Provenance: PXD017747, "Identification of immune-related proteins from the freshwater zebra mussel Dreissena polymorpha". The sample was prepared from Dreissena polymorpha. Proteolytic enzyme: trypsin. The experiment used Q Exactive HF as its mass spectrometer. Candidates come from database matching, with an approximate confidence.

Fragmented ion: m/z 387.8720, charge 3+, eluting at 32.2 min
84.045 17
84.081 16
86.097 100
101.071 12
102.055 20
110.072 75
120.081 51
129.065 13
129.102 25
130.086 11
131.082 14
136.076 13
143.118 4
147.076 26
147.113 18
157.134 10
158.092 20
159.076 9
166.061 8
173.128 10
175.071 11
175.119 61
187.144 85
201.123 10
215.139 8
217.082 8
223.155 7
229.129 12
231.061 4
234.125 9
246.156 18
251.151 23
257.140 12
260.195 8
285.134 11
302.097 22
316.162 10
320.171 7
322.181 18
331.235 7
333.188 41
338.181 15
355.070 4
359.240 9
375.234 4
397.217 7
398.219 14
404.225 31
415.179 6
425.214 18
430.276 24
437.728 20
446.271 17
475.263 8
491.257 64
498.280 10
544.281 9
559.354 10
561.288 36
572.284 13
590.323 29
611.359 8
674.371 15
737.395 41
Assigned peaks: y_1 175.119; y_2 246.156; y_3 333.188; y_4 404.225; y_5 491.257; y_6 590.323; y_7 737.395; y_8^2 437.728; b_2 175.071; b_4 425.214; b_5 572.284; y_1-NH3 158.092; y_2-NH3 229.129; y_3-NH3 316.162; a_2 147.076; a_4 397.217; SA-CO internal 131.082; SA internal 159.076; SL-CO internal 173.128; SL internal 201.123; LH-CO internal 223.155; LH internal 251.151; HF-CO internal 257.140; HF internal 285.134; SLH-H2O internal 320.171; SLH internal 338.181; LHF internal 398.219; imm(L/I) 86.097; imm(H) 110.072; imm(F) 120.081
Potential peptides:
1. SSLHFVSASAR (prob. 0.99)
Modified residues: none
Calculated mass: 1160.5938 Da
Precursor error: +0.3 ppm
Explained intensity: 61%
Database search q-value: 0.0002
Organism: Dreissena polymorpha
Residues the ladder does not order: none